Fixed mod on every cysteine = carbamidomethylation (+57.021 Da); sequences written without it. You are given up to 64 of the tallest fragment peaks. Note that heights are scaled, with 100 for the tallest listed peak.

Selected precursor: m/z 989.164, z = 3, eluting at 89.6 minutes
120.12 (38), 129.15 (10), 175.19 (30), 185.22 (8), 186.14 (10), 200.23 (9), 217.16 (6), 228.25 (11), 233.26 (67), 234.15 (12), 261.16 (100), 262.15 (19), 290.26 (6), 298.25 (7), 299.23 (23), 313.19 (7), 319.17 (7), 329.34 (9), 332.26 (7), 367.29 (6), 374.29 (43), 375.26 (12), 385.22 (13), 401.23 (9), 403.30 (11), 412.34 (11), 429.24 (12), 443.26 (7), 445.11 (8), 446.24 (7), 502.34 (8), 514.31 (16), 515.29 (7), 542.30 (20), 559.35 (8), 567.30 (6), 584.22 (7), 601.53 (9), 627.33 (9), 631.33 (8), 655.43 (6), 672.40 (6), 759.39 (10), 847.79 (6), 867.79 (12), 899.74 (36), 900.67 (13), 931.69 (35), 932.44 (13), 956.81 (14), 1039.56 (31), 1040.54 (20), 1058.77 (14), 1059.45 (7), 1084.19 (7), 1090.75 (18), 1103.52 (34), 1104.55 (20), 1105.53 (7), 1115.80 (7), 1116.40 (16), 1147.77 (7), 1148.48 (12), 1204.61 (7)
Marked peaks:
175.19  y1
290.26  y2
403.30  y3
502.34  y4
1103.52  y9
931.69  y16^2
1090.75  y19^2
1147.77  y20^2
261.16  b2
374.29  b3
559.35  b5
672.40  b6
867.79  b16^2
932.44  b17^2
385.22  y3-H2O
542.30  b5-NH3
655.43  b6-NH3
233.26  a2
601.53  b11^2 or y5
120.12  F immonium
375.26  b3 M+1
Possible identities:
  FLLANLNGFNPATDM[+15.9949]VKPEEM[+15.9949]VVLDR (confidence 0.99)
PTMs: oxidation on M15 and oxidation on M21; Elemental formula: C131H209N33O41S2; Monoisotopic mass: 2964.4725 Da; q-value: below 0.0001; Residues the ladder does not order: F1-L2, A4-N5, G8-N10, P11-V16, P18-V22

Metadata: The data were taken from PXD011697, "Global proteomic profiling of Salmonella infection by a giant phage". Experimental condition: organism: Salmonella enterica serovar Typhimurium; material: cells; medium: M9CA medium with glucose. The protein sample was treated with trypsin for digestion. Analysis was carried out on Orbitrap Fusion Lumos. Expect fragment mass errors of up to 0.5 m/z.